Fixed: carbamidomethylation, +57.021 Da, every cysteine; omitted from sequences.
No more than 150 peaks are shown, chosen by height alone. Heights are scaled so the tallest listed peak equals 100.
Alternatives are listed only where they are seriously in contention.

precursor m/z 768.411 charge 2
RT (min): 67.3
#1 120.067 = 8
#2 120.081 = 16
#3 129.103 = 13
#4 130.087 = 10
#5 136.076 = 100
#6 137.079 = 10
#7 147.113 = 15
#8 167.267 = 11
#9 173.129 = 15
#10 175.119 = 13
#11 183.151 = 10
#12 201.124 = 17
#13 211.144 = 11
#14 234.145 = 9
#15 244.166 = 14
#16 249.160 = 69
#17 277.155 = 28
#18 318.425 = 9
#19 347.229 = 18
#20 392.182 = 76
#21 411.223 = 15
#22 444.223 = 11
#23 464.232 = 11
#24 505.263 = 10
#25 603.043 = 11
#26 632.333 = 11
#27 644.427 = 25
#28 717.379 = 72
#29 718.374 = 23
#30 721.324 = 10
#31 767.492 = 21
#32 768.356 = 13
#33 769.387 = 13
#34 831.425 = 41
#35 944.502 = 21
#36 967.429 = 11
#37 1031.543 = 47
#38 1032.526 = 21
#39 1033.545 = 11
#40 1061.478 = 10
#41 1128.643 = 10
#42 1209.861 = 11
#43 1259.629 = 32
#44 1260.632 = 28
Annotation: 147.113 (y(1) +K); 347.229 (y(3) +VT); 717.379 (y(7)); 831.425 (y(8) +N); 944.502 (y(9) +L); 1031.543 (y(10) +S); 1259.629 (y(12) +DL); 277.155 (b(2) +YL); 392.182 (b(3) +D); 505.263 (b(4) +L); 129.103 (y(1)-18); 130.087 (y(1)-17); 249.160 (a(2)); 173.129 (int(LS-28)); 201.124 (int(LS)); 136.076 (Y immonium); 137.079 (Y immonium iso1); 1260.632 (y(12) iso1)
Hits:
1. YLDLSLNPSGEVTK: almost certain
Elemental formula: C68H110N16O24
Monoisotopic mass: 1534.7879 Da
Bond coverage: 8 of 13
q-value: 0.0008
Peptide ends: one end was not made by the enzyme
Stretches of unproven order: Y1-L2, P8-E11, V12-T13

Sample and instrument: The sample analysed here came from Mus musculus. Sample details: material: brain tryptic digest; dose: 100 ng peptide injected. Digestion protease: trypsin. For these measurements the instrument was Q Exactive and fragmentation was done by HCD.